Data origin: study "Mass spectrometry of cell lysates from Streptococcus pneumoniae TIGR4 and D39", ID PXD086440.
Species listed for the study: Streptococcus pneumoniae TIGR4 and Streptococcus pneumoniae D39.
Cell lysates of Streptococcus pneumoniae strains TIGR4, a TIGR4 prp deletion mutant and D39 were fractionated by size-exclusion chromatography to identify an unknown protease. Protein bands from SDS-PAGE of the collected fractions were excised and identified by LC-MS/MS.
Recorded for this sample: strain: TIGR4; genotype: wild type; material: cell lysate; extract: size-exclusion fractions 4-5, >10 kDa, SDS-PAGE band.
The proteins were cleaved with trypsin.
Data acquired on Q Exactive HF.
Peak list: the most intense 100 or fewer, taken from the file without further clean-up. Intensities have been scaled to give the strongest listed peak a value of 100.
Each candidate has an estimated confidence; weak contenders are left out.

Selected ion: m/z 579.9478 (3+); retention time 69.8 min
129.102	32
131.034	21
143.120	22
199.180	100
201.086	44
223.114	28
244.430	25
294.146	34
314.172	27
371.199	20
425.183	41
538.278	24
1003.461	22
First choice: LIEAVAETDEELMM[+15.9949]K - 55% / LIEAVAETDEELM[+15.9949]MK - 5% / none of these - 40%
Peak identities under the best match: 294.146 = y2+; 425.183 = y3+; 538.278 = y4+; 129.102 = y1-H2O+; 199.180 = a2+; 201.086 = int EA; 314.172 = int IEA